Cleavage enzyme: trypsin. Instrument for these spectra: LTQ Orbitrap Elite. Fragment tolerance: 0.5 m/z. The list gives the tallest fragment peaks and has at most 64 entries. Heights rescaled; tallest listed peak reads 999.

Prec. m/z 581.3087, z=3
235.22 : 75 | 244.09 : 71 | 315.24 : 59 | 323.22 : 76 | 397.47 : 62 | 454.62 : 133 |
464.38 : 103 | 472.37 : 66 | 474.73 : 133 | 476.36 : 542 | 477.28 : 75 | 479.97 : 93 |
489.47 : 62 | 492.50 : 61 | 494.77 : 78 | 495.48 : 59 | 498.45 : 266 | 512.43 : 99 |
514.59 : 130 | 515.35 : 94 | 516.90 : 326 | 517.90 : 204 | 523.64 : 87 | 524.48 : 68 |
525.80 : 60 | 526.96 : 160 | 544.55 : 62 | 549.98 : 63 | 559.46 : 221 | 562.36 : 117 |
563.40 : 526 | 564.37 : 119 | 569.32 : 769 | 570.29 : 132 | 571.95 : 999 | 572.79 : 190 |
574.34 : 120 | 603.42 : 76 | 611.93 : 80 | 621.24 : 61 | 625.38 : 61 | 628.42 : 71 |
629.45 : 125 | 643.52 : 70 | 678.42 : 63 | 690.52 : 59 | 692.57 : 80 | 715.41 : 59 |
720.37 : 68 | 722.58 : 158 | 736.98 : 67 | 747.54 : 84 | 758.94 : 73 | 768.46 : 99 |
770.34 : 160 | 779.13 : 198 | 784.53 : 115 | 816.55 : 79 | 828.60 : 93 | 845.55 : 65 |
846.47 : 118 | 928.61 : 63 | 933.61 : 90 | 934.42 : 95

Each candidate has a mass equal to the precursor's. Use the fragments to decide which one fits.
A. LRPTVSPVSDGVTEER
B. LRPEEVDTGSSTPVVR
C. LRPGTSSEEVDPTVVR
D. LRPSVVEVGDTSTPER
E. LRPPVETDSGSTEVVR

E, LRPPVETDSGSTEVVR. Number of matched b and y ions: 6 for A, 5 for B, 6 for C, 7 for D and 15 for E.

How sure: near certain, 99%
Marked peaks:
563.40  b5
516.90  y10-18(2+)
498.45  b9(2+)
526.96  b10(2+)
454.62  b8(2+)
564.37  b5 13C
784.53  b15(2+)
464.38  b4
747.54  y7
611.93  b12-18(2+)
692.57  b6
603.42  y5
736.98  y14(2+)
525.80  y10(2+)
690.52  y6